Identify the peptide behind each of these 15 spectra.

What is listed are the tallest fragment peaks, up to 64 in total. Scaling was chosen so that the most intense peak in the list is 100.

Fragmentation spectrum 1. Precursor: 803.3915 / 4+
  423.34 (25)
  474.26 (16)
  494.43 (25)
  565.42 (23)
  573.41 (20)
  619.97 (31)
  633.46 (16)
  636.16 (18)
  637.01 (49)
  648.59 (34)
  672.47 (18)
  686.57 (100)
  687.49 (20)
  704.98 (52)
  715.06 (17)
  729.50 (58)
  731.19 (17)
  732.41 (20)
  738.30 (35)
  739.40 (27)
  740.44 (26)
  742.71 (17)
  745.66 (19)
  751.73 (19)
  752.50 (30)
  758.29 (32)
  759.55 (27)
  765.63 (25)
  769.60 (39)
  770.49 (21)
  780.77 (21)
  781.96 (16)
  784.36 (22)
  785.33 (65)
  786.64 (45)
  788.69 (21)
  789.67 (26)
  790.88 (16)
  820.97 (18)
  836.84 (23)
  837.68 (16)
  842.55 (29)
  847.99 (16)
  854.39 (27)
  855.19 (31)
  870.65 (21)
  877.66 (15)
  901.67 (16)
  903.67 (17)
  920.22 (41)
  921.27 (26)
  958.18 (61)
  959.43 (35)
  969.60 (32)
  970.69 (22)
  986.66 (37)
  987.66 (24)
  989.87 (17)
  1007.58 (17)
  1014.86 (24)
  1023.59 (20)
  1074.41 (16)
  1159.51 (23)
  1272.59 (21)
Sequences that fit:
1) LFQEDPQTEAIVMIGEIGGSAEEEAAAYIK selected as M+1	strong
Calculated monoisotopic mass: 3208.5486 Da | Order not shown by the fragments: L1-D5, P6-A10, I14-G15, S20-A21, E22-A25, Y28-K30
Peak labels:
ion	m/z
y3 +YIK	423.34
y4 +A	494.43
y5 +A	565.42
y9	1023.59
y12²⁺ +GSA	619.97
y13²⁺ +G	648.59
y14²⁺ +I	704.98
y15²⁺ +E	769.60
y17²⁺ +IG	854.39
y18²⁺ +M	920.22
y19²⁺ +V	969.60
b5	633.46
b10	1159.51
b11 +I	1272.59
b15²⁺	836.84
b16²⁺ +E	901.67
b17²⁺ +I	958.18
b18²⁺ +G	986.66
b19²⁺ +G	1014.86

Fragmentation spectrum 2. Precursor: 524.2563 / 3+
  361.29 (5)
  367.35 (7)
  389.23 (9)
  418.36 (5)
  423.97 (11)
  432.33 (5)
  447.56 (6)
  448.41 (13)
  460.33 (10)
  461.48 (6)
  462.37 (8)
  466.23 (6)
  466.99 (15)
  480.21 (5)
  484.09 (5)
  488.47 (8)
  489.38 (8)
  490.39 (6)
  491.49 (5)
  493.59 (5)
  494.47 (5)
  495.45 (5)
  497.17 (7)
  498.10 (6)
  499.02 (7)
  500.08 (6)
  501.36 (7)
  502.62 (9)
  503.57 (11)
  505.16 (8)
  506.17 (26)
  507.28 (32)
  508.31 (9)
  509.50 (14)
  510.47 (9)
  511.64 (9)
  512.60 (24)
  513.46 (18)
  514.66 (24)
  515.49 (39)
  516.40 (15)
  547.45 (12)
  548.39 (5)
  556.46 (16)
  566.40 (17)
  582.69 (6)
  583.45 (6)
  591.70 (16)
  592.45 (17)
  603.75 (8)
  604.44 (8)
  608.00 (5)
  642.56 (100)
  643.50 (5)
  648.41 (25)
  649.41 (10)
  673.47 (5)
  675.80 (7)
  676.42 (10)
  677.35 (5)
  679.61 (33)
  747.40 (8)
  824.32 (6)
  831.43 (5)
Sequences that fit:
1) FGAIAGC(cam)M(ox)VTEGTIK	strong
Calculated monoisotopic mass: 1569.7531 Da | Error: -3.8 ppm | Order not shown by the fragments: F1-I4, G6-M8, G12-K15
Peak labels:
ion	m/z
y4	418.36
y5 +E	547.45
y7 +VT	747.40
y10²⁺ +GC(cam)M(ox)	556.46
y11²⁺ +A	591.70
b4	389.23
b5 +A	460.33
b8 +GC(cam)M(ox)	824.32
b9²⁺ +V	462.37
y6 or y12²⁺	648.41
y5 M+1	548.39

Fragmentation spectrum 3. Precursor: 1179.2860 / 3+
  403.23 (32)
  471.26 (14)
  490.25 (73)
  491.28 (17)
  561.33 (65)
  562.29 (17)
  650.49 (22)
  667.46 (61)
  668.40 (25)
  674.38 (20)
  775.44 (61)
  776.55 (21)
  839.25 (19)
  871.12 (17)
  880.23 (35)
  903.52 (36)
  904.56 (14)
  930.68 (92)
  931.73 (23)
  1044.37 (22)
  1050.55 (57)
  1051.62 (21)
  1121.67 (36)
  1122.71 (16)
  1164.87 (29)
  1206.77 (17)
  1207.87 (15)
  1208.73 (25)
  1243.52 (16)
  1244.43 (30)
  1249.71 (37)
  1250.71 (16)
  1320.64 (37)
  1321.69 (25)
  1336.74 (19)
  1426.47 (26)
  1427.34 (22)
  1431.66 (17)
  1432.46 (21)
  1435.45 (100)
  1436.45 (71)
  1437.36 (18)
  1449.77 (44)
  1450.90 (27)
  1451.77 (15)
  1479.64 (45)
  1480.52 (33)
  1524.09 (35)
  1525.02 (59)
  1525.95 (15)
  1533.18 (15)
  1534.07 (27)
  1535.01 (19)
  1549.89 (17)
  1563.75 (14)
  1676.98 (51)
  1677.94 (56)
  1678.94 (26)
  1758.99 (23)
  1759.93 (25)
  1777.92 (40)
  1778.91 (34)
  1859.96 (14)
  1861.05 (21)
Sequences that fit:
1) DQLNPVPAM(ox)LLGALNLTPIEVAQAFQTIASGGNR	very strong
Calculated monoisotopic mass: 3534.8505 Da | Error: -4.0 ppm | Order not shown by the fragments: D1-N4, P5-V6, P7-L11, G12-A13, P18-V21, G31-R34
Peak labels:
ion	m/z
y4	403.23
y5 +S	490.25
y6 +A	561.33
y7 +I	674.38
y8 +T	775.44
y9 +Q	903.52
y10 +F	1050.55
y11 +A	1121.67
y12 +Q	1249.71
y13 +A	1320.64
y17	1758.99
y17²⁺	880.23
y18 +T	1859.96
y18²⁺	930.68
y20²⁺ +NL	1044.37
y23²⁺ +GAL	1164.87
y28²⁺	1435.45
y30²⁺ +PV	1533.18
b4	471.26
b6 +PV	667.46
b13	1336.74
b14 +L	1449.77
b15 +N	1563.75
b16 +L	1676.98
b17 +T	1777.92
b24²⁺	1243.52
b29²⁺	1524.09
y17-H2O²⁺	871.12
y28-H2O²⁺	1426.47
b27²⁺ or b14-H2O	1431.66
y5 M+1	491.28
y6 M+1	562.29
b6 M+1	668.40
y8 M+1	776.55
y9 M+1	904.56
y10 M+1	1051.62
y11 M+1	1122.71
y12 M+1	1250.71
y13 M+1	1321.69
b14 M+1	1450.90
b16 M+1	1677.94
y17 M+1	1759.93
b17 M+1	1778.91

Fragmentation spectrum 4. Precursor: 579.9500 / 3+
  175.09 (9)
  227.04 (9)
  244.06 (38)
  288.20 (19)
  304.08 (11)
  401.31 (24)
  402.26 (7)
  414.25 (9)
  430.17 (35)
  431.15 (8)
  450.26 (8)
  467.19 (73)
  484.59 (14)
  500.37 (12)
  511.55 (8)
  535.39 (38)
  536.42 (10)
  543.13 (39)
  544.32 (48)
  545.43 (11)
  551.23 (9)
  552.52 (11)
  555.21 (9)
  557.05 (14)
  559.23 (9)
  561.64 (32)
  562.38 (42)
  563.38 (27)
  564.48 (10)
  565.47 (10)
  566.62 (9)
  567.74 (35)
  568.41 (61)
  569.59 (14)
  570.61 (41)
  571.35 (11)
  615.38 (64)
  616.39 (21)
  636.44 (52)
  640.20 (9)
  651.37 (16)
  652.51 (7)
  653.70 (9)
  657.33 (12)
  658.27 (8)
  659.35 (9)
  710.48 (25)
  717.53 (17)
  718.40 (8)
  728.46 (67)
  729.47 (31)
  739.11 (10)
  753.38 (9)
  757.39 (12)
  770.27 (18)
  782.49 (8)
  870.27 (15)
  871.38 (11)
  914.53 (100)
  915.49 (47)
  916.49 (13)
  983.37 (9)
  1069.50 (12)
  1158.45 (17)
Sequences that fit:
1) WNLGDALTDTALYER	very strong
Calculated monoisotopic mass: 1736.8370 Da | Error: -5.1 ppm | Order not shown by the fragments: W1-L3, G4-A6, T8-T10
Peak labels:
ion	m/z
y1 +R	175.09
y2 +E	304.08
y3 +Y	467.19
y5 +AL	651.37
b3 +WNL	414.25
b6 +GDA	657.33
b7 +L	770.27
b10²⁺ +TDT	544.32
b11 +A	1158.45
b12²⁺ +L	636.44
b14²⁺ +YE	782.49
y13-H2O²⁺	710.48
b6-NH3	640.20
b10-H2O²⁺	535.39
b11-H2O²⁺	570.61
y8²⁺ or b9-H2O²⁺	484.59
y5 M+1	652.51

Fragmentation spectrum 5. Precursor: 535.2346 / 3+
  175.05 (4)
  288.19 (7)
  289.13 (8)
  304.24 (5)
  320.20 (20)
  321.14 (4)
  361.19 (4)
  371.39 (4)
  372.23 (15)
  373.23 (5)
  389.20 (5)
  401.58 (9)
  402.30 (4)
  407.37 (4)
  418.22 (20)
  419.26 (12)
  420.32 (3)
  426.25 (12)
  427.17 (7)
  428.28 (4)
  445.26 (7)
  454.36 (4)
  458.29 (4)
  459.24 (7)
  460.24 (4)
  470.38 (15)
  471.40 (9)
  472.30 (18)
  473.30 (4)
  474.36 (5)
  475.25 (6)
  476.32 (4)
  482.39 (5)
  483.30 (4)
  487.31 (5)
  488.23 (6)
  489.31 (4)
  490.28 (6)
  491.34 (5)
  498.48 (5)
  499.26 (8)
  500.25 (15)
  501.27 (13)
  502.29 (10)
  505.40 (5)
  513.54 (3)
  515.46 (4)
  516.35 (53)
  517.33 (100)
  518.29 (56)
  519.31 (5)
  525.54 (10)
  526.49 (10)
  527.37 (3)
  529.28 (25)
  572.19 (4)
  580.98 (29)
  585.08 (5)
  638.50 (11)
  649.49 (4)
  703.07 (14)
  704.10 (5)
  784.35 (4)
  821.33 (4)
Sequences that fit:
1) QAEDENDREVEGGR	very strong
Calculated monoisotopic mass: 1602.6870 Da | Error: -3.1 ppm | Order not shown by the fragments: Q1-A2, D7-E9
Peak labels:
ion	m/z
y1 +R	175.05
y3 +GG	289.13
y4 +E	418.22
y5 +V	517.33
y8²⁺ +DRE	459.24
y9²⁺ +N	516.35
y10²⁺ +E	580.98
y11²⁺ +D	638.50
y12²⁺ +E	703.07
y5-H2O	499.26
y5-NH3	500.25
b7²⁺ or y7²⁺	401.58
b4-H2O or y11³⁺	426.25
precursor-H2O³⁺	529.28

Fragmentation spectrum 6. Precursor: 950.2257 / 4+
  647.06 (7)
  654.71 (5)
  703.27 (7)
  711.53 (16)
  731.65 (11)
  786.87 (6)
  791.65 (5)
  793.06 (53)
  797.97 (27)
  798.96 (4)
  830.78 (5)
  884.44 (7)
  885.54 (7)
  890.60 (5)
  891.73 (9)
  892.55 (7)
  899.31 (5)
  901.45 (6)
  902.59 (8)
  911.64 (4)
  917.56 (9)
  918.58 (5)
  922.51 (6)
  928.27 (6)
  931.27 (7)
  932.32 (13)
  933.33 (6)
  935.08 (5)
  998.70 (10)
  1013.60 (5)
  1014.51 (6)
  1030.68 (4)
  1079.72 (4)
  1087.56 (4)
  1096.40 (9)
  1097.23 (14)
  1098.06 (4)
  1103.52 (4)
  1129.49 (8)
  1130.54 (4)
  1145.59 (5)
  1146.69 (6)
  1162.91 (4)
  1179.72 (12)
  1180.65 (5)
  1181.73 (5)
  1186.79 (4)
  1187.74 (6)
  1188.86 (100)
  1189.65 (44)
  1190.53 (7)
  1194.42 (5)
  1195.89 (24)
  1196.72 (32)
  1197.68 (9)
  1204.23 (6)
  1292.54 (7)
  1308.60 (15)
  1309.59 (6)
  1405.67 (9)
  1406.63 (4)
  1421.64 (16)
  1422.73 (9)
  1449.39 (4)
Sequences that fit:
1) RDYASQLGASM(ox)PKYLLAPEVAVLLSYFDDQHQR	strong
Calculated monoisotopic mass: 3796.8883 Da | Error: -3.8 ppm | Order not shown by the fragments: R1-S10, P12-L23, L24-R33
Peak labels:
ion	m/z
y10	1308.60
y23³⁺	917.56
b11	1196.72
b13²⁺ or y11²⁺	711.53
y20²⁺ or b22²⁺	1188.86
y11 or b13	1421.64
b11 M+1	1197.68
y10 M+1	1309.59

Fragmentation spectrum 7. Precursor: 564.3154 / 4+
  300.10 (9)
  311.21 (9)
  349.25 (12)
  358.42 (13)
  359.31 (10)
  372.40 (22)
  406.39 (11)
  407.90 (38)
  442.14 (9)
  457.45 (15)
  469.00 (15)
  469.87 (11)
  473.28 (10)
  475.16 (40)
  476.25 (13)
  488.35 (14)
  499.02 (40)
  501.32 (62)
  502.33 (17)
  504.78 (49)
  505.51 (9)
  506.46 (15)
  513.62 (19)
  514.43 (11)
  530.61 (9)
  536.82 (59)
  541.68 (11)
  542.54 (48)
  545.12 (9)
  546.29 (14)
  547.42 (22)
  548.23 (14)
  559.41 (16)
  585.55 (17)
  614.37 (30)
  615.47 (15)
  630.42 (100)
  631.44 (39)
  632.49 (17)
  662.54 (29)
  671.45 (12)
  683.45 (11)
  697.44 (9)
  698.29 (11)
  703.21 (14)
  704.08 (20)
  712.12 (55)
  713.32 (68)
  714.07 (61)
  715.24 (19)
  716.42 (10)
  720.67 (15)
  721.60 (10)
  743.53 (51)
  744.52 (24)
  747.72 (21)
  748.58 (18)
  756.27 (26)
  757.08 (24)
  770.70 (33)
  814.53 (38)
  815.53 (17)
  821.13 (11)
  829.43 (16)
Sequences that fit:
1) AC(cam)VGIITNPVNTTVAIAAEVLK	very strong
Calculated monoisotopic mass: 2253.2403 Da | Error: -3.4 ppm | Order not shown by the fragments: A1-I5, P9-T13, V20-K22
Peak labels:
ion	m/z
y3 +VLK	359.31
y4 +E	488.35
y5 +A	559.41
y6 +A	630.42
y7 +I	743.53
y8 +A	814.53
y8²⁺	407.90
y14²⁺	713.32
y15²⁺ +N	770.70
y16²⁺ +T	821.13
b5	501.32
b6 +I	614.37
b8 +TN	829.43
b13²⁺	671.45
b7-H2O	697.44
b14-H2O²⁺	712.12
b5 M+1	502.33
y6 M+1	631.44
y7 M+1	744.52
y8 M+1	815.53

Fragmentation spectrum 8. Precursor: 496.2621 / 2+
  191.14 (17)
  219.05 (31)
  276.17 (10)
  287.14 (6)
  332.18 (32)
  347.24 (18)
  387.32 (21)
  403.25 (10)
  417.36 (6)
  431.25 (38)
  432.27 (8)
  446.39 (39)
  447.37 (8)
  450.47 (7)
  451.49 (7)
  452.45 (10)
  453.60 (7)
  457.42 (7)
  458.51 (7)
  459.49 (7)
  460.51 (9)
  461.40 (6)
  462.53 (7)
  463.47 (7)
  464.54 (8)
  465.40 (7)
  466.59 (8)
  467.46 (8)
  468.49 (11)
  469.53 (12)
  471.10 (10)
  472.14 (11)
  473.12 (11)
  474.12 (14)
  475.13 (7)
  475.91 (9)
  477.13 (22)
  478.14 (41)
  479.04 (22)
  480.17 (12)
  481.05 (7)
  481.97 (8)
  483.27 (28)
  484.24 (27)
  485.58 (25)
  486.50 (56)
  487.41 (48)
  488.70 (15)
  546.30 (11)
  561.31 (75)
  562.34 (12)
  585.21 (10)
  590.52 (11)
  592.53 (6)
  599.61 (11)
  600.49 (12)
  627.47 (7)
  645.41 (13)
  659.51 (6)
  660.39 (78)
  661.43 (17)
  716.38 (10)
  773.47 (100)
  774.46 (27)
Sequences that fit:
1) SMLVDVATR	very strong
Calculated monoisotopic mass: 990.5168 Da | Error: -7.2 ppm | Order not shown by the fragments: S1-M2, T8-R9
Peak labels:
ion	m/z
y2 +TR	276.17
y3 +A	347.24
y4 +V	446.39
y5 +D	561.31
y6 +V	660.39
y7 +L	773.47
y7²⁺	387.32
b2 +SM	219.05
b3 +L	332.18
b4 +V	431.25
b5 +D	546.30
b6 +V	645.41
b7 +A	716.38
b6-H2O	627.47
a2	191.14
a4	403.25
b4 M+1	432.27
y4 M+1	447.37
y5 M+1	562.34
y6 M+1	661.43
y7 M+1	774.46

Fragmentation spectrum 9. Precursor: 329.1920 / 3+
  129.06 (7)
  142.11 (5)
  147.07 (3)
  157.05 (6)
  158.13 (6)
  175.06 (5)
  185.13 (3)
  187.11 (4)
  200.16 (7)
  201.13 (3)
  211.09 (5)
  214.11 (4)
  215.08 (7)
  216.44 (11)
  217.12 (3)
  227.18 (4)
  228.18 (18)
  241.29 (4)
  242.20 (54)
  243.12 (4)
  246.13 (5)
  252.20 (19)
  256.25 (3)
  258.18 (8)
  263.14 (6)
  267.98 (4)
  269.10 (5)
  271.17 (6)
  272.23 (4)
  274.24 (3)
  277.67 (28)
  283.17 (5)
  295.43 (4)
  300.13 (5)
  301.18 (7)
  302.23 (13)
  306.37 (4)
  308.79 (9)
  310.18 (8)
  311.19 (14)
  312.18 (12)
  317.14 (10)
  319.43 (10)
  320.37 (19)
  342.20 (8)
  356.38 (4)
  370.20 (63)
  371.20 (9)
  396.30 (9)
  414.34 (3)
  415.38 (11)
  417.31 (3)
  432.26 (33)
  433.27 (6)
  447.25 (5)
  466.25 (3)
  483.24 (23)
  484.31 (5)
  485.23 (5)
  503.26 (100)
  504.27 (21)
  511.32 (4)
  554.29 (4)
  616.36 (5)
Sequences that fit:
1) GVNVLADAVK	very strong
Calculated monoisotopic mass: 984.5604 Da | Error: -6.3 ppm | Order not shown by the fragments: G1-V2
Peak labels:
ion	m/z
y1 +K	147.07
y2 +V	246.13
y3 +A	317.14
y4 +D	432.26
y5 +A	503.26
y5²⁺	252.20
y6 +L	616.36
y6²⁺	308.79
y8²⁺ +NV	415.38
b2 +GV	157.05
b3 +N	271.17
b4 +V	370.20
b5 +L	483.24
b5²⁺	242.20
b6 +A	554.29
b6²⁺	277.67
y2-H2O	228.18
b4 M+1	371.20
y4 M+1	433.27
b5 M+1	484.31
y5 M+1	504.27

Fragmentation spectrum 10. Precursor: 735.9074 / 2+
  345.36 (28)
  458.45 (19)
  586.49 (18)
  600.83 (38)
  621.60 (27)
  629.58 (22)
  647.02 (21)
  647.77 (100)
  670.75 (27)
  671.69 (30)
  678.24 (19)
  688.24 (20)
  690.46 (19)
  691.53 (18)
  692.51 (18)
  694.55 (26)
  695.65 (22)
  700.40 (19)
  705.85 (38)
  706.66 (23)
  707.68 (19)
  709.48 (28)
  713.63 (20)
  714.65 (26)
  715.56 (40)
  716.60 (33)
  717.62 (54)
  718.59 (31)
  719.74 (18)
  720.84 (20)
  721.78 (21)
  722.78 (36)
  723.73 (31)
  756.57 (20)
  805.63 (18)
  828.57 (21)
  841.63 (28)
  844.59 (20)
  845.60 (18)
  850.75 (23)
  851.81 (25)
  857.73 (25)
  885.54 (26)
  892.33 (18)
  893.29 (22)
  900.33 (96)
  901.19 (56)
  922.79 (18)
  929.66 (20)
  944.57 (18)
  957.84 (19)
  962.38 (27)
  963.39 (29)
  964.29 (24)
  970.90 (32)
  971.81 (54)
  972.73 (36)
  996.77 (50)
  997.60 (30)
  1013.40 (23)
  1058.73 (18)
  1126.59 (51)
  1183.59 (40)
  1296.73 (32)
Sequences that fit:
1) DVVVETLEQLGIR	very strong
Calculated monoisotopic mass: 1469.8090 Da | Error: -5.9 ppm | Order not shown by the fragments: D1-V4
Peak labels:
ion	m/z
y3 +GIR	345.36
y4 +L	458.45
y5 +Q	586.49
y6 +E	715.56
y7 +L	828.57
y8 +T	929.66
y9 +E	1058.73
b7	756.57
b8 +E	885.54
b9 +Q	1013.40
b10 +L	1126.59
b11 +G	1183.59
b12 +I	1296.73

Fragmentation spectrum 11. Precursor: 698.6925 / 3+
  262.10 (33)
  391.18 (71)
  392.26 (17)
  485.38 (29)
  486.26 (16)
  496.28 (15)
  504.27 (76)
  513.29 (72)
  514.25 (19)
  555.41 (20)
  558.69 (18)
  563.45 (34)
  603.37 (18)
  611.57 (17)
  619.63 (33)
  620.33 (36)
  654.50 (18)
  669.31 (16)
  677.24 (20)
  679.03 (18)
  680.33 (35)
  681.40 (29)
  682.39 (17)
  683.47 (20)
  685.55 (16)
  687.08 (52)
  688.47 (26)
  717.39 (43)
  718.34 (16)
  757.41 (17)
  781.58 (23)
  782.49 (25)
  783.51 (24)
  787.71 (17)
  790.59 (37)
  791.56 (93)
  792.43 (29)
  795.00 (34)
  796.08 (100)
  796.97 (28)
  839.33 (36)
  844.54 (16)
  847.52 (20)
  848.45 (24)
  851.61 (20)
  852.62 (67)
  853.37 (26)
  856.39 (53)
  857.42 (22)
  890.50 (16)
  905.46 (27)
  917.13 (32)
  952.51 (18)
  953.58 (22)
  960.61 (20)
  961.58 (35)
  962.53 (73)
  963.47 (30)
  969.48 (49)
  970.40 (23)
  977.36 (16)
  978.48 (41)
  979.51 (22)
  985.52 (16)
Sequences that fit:
1) VANDLPFVLFGGM(ox)NVLESR	very strong
Calculated monoisotopic mass: 2093.0616 Da | Error: -2.8 ppm | Order not shown by the fragments: V1-A2, D4-L5, P6-F7, G11-M13
Peak labels:
ion	m/z
y2 +SR	262.10
y3 +E	391.18
y4 +L	504.27
y5 +V	603.37
y6 +N	717.39
y9 +GGM(ox)	978.48
y10²⁺ +F	563.45
y11²⁺ +L	619.63
y12²⁺ +V	669.31
y14²⁺ +PF	791.56
y16²⁺ +DL	905.46
y17²⁺ +N	962.53
b5	513.29
b7 +PF	757.41
b8 +V	856.39
b9 +L	969.48
b9²⁺	485.38
b15²⁺	796.08
b16²⁺ +L	852.62
b17²⁺ +E	917.13
b18²⁺ +S	960.61
b13-H2O²⁺	680.33
y3 M+1	392.26
b5 M+1	514.25
y6 M+1	718.34
b8 M+1	857.42
b9 M+1	970.40
y9 M+1	979.51

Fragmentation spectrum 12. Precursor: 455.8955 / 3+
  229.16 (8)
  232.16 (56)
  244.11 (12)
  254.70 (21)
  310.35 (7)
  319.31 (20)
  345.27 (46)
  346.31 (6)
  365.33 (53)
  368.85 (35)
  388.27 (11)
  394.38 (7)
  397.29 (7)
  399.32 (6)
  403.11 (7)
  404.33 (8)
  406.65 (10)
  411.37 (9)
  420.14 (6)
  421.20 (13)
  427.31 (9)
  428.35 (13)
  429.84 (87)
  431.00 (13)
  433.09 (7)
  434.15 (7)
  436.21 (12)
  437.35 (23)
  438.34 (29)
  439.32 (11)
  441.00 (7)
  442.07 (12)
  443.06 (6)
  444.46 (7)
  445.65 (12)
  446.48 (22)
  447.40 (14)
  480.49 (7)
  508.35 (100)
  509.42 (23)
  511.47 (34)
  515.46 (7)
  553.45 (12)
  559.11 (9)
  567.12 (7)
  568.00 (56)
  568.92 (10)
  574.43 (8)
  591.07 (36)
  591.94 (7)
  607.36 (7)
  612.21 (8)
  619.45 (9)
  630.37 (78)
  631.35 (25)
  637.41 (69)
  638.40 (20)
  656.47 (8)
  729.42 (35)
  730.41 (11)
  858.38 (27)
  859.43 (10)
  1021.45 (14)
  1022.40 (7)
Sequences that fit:
1) WLDSGAVEYLGR	very strong
Calculated monoisotopic mass: 1364.6725 Da | Error: -5.7 ppm | Order not shown by the fragments: W1-G5, G11-R12
Peak labels:
ion	m/z
y2 +GR	232.16
y3 +L	345.27
y4 +Y	508.35
y4²⁺	254.70
y5 +E	637.41
y5²⁺	319.31
y6²⁺ +V	368.85
y7²⁺ +A	404.33
b6	630.37
b7 +V	729.42
b7²⁺	365.33
b8 +E	858.38
b8²⁺	429.84
b9 +Y	1021.45
b9²⁺	511.47
b10²⁺ +L	568.00
y5-H2O	619.45
b3-H2O	397.29
y4 M+1	509.42
b6 M+1	631.35
y5 M+1	638.40
b7 M+1	730.41
b8 M+1	859.43
b9 M+1	1022.40

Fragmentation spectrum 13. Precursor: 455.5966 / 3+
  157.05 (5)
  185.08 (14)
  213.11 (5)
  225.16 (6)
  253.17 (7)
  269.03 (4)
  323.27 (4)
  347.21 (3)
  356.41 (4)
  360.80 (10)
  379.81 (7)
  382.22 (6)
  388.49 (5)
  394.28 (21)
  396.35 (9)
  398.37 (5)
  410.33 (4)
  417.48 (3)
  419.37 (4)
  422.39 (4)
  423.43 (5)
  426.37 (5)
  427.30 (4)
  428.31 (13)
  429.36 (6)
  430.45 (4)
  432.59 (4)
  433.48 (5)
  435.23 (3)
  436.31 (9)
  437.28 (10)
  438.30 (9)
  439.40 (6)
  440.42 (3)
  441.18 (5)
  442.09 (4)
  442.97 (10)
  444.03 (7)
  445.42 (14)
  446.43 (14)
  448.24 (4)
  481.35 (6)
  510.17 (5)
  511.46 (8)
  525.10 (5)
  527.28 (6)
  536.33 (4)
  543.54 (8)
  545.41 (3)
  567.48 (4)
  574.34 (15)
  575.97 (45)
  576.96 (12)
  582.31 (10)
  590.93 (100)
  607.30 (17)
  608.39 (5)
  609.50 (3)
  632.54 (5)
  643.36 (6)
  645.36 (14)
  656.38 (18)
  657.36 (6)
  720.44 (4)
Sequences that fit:
1) ALPPEVLANIEAK	very strong
Calculated monoisotopic mass: 1363.7711 Da | Error: -2.3 ppm | Order not shown by the fragments: A1-L2, P3-V6, N9-I10, E11-K13
Peak labels:
ion	m/z
y3 +EAK	347.21
y5 +NI	574.34
y6 +A	645.36
y11²⁺	590.93
b2 +AL	185.08
b6	607.30
b7 +L	720.44
b7²⁺	360.80
b8²⁺ +A	396.35
b6 M+1	608.39

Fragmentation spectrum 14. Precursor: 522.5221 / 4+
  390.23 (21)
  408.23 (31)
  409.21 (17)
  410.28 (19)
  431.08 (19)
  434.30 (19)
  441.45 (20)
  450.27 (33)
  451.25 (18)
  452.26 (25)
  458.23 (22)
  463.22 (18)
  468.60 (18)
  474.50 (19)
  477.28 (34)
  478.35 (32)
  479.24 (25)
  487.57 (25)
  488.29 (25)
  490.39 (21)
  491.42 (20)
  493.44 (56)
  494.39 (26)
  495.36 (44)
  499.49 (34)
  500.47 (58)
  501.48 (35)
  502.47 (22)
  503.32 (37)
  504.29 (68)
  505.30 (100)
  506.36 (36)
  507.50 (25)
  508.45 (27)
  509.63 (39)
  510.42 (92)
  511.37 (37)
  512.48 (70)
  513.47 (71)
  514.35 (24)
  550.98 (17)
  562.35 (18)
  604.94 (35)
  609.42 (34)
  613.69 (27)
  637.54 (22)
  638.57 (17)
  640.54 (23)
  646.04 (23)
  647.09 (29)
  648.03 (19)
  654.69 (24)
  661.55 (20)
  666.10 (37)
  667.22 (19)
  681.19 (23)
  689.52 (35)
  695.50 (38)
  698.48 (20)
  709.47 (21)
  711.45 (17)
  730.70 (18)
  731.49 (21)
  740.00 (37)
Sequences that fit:
1) LAGLQTNPDGVLELGVDYGR	strong
Calculated monoisotopic mass: 2086.0695 Da | Error: -4.9 ppm | Order not shown by the fragments: L1-N7, D9-L14, D17-R20
Peak labels:
ion	m/z
y4	510.42
y5 +V	609.42
y12²⁺	647.09
y13²⁺ +P	695.50
b7	698.48
b14²⁺	711.45
b15²⁺ +G	740.00
y4 M+1	511.37

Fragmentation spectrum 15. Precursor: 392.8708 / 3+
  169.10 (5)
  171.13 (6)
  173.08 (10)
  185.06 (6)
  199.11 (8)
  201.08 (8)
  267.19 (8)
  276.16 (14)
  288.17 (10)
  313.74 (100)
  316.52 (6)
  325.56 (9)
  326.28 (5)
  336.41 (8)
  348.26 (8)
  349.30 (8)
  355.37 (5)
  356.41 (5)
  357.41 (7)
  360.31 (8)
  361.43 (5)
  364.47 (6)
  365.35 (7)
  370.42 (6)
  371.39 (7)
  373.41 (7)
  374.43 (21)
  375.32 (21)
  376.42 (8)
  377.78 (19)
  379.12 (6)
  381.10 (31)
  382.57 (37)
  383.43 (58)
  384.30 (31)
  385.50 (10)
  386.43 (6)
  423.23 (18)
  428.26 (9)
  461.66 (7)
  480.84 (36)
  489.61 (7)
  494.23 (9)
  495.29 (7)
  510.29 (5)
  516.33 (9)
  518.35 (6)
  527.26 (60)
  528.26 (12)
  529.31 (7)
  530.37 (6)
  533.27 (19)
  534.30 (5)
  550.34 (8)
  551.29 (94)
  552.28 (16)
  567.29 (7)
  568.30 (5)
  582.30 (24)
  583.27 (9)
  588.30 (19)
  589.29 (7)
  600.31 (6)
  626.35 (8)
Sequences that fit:
1) VVDNVVQTM(ox)R	very strong
Calculated monoisotopic mass: 1175.5969 Da | Error: -5.3 ppm | Order not shown by the fragments: D3-N4, T8-R10
Peak labels:
ion	m/z
y3 +TM(ox)R	423.23
y4 +Q	551.29
y4²⁺	276.16
y5²⁺ +V	325.56
b2 +VV	199.11
b4 +DN	428.26
b5 +V	527.26
b6 +V	626.35
b6²⁺	313.74
b7²⁺ +Q	377.78
y4-H2O	533.27
a2	171.13
b5 M+1	528.26
y4 M+1	552.28

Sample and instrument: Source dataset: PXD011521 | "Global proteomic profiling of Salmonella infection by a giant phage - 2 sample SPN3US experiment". Cleavage enzyme: trypsin. The mass spectrometer used for acquisition was LTQ Orbitrap Velos. The fragment scans are low resolution (about ±0.5 m/z).